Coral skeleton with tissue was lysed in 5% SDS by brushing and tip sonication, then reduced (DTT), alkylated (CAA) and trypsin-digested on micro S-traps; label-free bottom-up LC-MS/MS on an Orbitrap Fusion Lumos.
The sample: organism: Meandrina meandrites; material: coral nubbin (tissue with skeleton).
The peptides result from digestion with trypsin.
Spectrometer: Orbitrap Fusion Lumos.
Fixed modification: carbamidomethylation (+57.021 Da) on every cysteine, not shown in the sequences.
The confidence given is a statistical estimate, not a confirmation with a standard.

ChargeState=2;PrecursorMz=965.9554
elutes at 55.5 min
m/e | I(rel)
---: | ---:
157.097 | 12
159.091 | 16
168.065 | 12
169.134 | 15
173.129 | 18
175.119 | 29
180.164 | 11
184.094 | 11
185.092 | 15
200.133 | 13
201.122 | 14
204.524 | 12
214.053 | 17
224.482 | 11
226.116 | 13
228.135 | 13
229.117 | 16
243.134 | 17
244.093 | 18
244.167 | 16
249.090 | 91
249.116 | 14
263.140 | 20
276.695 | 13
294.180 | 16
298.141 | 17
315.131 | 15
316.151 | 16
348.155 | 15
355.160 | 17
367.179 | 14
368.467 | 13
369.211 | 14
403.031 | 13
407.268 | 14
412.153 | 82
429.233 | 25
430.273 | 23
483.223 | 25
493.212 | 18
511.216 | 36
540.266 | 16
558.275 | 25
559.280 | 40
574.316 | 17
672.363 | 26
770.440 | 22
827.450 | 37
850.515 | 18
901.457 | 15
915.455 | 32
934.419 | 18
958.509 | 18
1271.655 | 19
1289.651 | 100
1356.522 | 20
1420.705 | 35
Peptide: TM(ox)YVMPFSMGPVGSPVSK [0.99]
Modifications: oxidation on M2; Chemical formula: C86H135N19O25S3; Error: -3.9 ppm; Share of listed intensity explained: 44%; Backbone bonds with an ion: 9 of 17; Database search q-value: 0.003; Measured neutral mass: 1929.896 Da; Stretches of unproven order: T1-M2, P6-S8, P11-V12, G13-S14, P15-K18
Assignments: y13 = 1289.651; b2 = 249.090; b3 = 412.153; y9 = 827.450; b4 = 511.216; y14 = 1420.705; a4 = 483.223; y4 = 430.273; y8 = 770.440; y13-H2O = 1271.655; b4-H2O = 493.212; y10 = 958.509; y6 = 574.316; b2-CH4SO = 185.092; b3-CH4SO = 348.155